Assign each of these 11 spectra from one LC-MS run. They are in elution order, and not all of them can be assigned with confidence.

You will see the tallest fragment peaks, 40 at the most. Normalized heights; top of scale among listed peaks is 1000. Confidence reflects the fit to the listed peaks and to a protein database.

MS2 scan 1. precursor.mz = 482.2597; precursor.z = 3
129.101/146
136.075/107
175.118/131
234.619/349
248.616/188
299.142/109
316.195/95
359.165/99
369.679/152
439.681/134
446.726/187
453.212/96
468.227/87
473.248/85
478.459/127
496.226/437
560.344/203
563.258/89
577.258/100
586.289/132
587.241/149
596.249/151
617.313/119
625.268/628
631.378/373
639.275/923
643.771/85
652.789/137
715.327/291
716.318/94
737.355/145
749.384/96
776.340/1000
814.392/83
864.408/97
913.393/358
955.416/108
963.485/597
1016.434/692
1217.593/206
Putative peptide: KVGEGDEVAGKVEK, 90%
Calculated mass: 1443.7569 Da
Bonds covered: 5 of 13
Ions assigned:
560.344 → y5
631.378 → y6
316.195 → y6++
1217.593 → y12
586.289 → b6
715.327 → b7
814.392 → b8
129.101 → y1-H2O
Further peaks fit a co-eluting peptide: SRDHELYDHHGEYDR/4 at m/z 482.96, with y1 175.118, y3 453.212, b4 496.226, b5 625.268, y5 639.275, y7 913.393

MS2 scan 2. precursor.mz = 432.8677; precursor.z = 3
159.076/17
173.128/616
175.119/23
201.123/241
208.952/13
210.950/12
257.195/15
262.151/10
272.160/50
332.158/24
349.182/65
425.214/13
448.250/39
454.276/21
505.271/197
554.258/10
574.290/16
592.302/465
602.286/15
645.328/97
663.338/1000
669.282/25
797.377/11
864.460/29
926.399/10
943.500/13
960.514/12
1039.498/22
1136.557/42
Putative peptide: C(cam)PLEKDESYR, 90%
Calculated mass: 1295.5816 Da
Bonds covered: 7 of 9
Ions assigned:
175.119 → y1
425.214 → y3
554.258 → y4
669.282 → y5
797.377 → y6
1039.498 → y8
1136.557 → y9

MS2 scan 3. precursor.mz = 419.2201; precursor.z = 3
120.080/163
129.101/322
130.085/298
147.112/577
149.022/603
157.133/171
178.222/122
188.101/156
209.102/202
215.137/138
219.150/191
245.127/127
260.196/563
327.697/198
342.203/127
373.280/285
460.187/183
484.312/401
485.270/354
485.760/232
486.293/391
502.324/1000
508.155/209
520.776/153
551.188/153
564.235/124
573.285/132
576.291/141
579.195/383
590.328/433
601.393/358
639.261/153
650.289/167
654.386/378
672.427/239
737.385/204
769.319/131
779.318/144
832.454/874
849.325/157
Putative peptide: NTAHC(cam)AVEILK, 99%
Calculated mass: 1254.6391 Da
Bonds covered: 9 of 10
Ions assigned:
147.112 → y1
260.196 → y2
373.280 → y3
502.324 → y4
601.393 → y5
672.427 → y6
832.454 → y7
485.270 → y8++
520.776 → y9++
129.101 → y1-H2O
130.085 → y1-NH3
484.312 → y4-H2O
188.101 → a2
209.102 → int(AH)
342.203 → int(VEI)
460.187 → int(C(cam)AVE)

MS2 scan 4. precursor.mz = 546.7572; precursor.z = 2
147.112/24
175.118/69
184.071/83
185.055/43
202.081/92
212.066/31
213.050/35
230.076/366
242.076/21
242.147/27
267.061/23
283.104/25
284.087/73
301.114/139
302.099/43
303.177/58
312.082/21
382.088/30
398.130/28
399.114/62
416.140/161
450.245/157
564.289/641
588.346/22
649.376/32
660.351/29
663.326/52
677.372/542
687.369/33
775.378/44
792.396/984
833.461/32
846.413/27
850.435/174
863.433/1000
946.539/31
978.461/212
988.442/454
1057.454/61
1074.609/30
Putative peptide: NDADINFQR, 99%
Calculated mass: 1091.4996 Da
Bonds covered: 8 of 8
Ions assigned:
175.118 → y1
303.177 → y2
450.245 → y3
564.289 → y4
677.372 → y5
792.396 → y6
863.433 → y7
978.461 → y8
230.076 → b2
301.114 → b3
416.140 → b4
660.351 → y5-NH3
775.378 → y6-NH3
846.413 → y7-NH3
212.066 → b2-H2O
213.050 → b2-NH3
283.104 → b3-H2O
284.087 → b3-NH3
398.130 → b4-H2O
399.114 → b4-NH3
202.081 → a2
302.099 → int(DAD)

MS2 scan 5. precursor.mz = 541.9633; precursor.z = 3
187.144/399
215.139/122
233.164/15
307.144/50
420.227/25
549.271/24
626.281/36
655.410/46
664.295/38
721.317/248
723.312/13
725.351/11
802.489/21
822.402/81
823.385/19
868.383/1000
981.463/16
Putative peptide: KLNTVVFPVSYNDK, 90%
Calculated mass: 1622.8668 Da
Bonds covered: 4 of 13
Ions assigned:
626.281 → y5
725.351 → y6
822.402 → y7
655.410 → b6
802.489 → b7

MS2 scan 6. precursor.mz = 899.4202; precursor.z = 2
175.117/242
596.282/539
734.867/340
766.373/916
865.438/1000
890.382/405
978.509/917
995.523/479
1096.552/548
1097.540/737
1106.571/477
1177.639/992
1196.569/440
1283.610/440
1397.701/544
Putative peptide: TNEEM(ox)AQIVAVYEER, 90%
Calculated mass: 1796.8251 Da
Bonds covered: 6 of 14
Ions assigned:
175.117 → y1
766.373 → y6
865.438 → y7
978.509 → y8
1106.571 → y9
1177.639 → y10

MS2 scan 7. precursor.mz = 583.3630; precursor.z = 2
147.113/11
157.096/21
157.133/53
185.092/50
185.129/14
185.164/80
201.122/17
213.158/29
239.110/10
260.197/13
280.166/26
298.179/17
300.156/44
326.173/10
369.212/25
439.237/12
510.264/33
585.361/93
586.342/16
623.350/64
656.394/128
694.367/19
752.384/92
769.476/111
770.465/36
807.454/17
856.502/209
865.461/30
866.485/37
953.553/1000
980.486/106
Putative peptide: VLPSIAPEVLK, 99%
Calculated mass: 1164.7118 Da
Bonds covered: 8 of 10
Ions assigned:
147.113 → y1
260.197 → y2
585.361 → y5
656.394 → y6
769.476 → y7
856.502 → y8
953.553 → y9
213.158 → b2
807.454 → b8
185.164 → a2
157.096 → int(PS-CO)
157.133 → int(IA-CO)
185.092 → int(PS)
185.129 → int(IA)
201.122 → int(SI)
369.212 → int(PSIA)

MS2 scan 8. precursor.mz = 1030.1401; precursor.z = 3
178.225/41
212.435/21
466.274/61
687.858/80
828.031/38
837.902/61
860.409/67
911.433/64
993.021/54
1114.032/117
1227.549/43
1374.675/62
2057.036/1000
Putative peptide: NEFEDNINQYFGGADPEGSGPQQKPPPR, 60%
Ions assigned:
466.274 → y4
687.858 → y13++
837.902 → y17++
911.433 → y18++
1114.032 → y21++

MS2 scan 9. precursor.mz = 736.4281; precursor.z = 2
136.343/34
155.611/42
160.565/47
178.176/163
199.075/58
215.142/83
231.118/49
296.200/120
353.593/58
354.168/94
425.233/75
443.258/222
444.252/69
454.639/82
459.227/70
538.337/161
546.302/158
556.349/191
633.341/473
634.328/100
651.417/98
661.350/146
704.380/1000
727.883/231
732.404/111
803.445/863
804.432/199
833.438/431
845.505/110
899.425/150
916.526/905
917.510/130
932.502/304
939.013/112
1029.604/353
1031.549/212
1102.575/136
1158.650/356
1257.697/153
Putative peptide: LTVELLVASSQVGR, 99%
Calculated mass: 1470.8406 Da
Bonds covered: 8 of 13
Ions assigned:
546.302 → y5
633.341 → y6
704.380 → y7
803.445 → y8
916.526 → y9
1029.604 → y10
1158.650 → y11
1257.697 → y12
215.142 → b2
443.258 → b4
556.349 → b5
296.200 → b3-H2O
425.233 → b4-H2O
538.337 → b5-H2O
651.417 → b6-H2O

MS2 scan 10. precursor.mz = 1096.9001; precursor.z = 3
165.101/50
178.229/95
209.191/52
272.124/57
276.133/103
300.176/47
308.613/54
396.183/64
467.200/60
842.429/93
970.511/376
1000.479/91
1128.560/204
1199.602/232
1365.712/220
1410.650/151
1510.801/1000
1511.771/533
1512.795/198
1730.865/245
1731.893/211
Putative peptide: FQQGVANLAAVC(cam)LSVGYPTIASAPHSIANGFK, 60%
Ions assigned:
970.511 → y9
1128.560 → y11
1199.602 → y12
1510.801 → y15
1730.865 → y17
276.133 → b2

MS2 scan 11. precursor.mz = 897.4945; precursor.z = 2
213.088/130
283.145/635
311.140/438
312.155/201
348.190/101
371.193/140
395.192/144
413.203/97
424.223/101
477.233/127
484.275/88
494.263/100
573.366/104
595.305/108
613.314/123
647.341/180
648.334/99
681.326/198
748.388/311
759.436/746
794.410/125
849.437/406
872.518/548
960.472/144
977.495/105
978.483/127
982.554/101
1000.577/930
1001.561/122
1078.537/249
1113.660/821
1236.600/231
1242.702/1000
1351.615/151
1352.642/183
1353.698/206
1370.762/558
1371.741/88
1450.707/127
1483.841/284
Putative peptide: YFLQEIQLGETLIAR, 99%
Calculated mass: 1792.9723 Da
Bonds covered: 8 of 14
Ions assigned:
573.366 → y5
759.436 → y7
872.518 → y8
1000.577 → y9
1113.660 → y10
1242.702 → y11
1370.762 → y12
1483.841 → y13
311.140 → b2
424.223 → b3
681.326 → b5
794.410 → b6
283.145 → a2
371.193 → int(LQE)
484.275 → int(LQEI)
Further peaks fit a co-eluting peptide: YFPDVTVTWEVDGTTQTTGIENSK/3 at m/z 896.76, with y3 348.190, y4 477.233, y10 1078.537, y12 1236.600, y14 1450.707

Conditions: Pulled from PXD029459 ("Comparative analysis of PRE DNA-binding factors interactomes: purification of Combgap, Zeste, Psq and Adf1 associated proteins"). Sample source (organism): Drosophila melanogaster. Cleavage enzyme: trypsin. Spectra were acquired on Orbitrap Fusion Lumos.